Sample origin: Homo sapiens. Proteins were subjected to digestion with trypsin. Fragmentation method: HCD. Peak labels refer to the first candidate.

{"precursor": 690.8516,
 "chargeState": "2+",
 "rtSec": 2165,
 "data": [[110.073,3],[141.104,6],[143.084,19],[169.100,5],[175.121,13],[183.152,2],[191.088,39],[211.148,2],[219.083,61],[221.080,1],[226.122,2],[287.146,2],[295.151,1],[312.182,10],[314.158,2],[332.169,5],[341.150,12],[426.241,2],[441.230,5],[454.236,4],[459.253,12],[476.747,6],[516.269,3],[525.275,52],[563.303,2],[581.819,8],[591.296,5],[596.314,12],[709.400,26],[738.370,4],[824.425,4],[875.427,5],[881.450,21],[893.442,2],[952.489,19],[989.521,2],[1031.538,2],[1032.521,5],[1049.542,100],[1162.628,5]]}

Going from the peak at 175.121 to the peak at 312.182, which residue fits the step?
Subtraction gives 137.061, which matches the residue mass of histidine (H) (137.059).

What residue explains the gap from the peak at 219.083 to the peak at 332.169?
It works out to 113.086, which fits leucine or isoleucine (L/I) (residue mass 113.084).

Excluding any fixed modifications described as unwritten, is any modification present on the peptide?
No, there is none to report.

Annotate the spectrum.
m/z 175.121: y1 +R
m/z 312.182: y2 +H
m/z 459.253: y3 +F
m/z 596.314: y4 +H
m/z 709.400: y5 +L
m/z 824.425: y6 +D
m/z 881.450: y7 +G
m/z 441.230: y7^2+
m/z 952.489: y8 +A
m/z 476.747: y8^2+
m/z 1049.542: y9 +P
m/z 525.275: y9^2+
m/z 1162.628: y10 +L
m/z 581.819: y10^2+
m/z 219.083: b2 +SM
m/z 332.169: b3 +L
m/z 1031.538: y9-H2O
m/z 1032.521: y9-NH3
m/z 516.269: y9-H2O^2+
m/z 314.158: b3-H2O
m/z 191.088: a2
m/z 141.104: int PA-CO
m/z 169.100: int PA
m/z 183.152: int LP-CO
m/z 211.148: int LP
m/z 226.122: int PAG
m/z 341.150: int PAGD
m/z 454.236: int PAGDL
m/z 591.296: int PAGDLH
m/z 110.073: immonium H

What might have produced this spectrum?
1) SMLPAGDLHFHR	near certain, 99%